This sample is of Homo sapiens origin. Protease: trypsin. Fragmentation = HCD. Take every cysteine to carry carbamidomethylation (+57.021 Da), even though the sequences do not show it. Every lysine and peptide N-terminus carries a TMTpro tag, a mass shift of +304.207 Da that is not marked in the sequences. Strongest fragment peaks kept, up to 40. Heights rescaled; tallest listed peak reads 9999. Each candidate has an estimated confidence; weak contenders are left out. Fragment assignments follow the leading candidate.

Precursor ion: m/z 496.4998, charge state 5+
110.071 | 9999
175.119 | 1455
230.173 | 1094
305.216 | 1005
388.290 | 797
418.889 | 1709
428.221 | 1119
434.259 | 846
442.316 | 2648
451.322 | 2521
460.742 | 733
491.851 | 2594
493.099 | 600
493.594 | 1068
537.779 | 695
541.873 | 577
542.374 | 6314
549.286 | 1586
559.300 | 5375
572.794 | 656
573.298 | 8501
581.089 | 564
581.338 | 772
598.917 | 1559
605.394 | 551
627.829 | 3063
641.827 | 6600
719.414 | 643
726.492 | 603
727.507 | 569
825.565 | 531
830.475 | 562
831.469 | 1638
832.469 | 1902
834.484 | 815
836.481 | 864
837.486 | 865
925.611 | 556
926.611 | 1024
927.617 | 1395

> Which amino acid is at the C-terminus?
That is lysine (K).

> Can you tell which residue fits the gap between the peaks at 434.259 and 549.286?
The peaks are 115.027 apart, matching aspartate (D) with residue mass 115.027.

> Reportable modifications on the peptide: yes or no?
No reportable modification.

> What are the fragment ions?
451.322 -> y1, 442.316 -> y2^2, 491.851 -> y3^2, 542.374 -> y4^2, 598.917 -> y5^2, 434.259 -> b1, 549.286 -> b2, 460.742 -> b5^2, 537.779 -> b7^2, 573.298 -> b8^2, 641.827 -> b9^2, 428.221 -> b9^3, 493.099 -> precursor-17^5, 110.071 -> immonium H, 305.216 -> tag ion

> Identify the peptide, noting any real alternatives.
EDSQRPGAHLTVKK, almost certain, 99%

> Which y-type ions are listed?
y1, y2, y3, y4 and y5.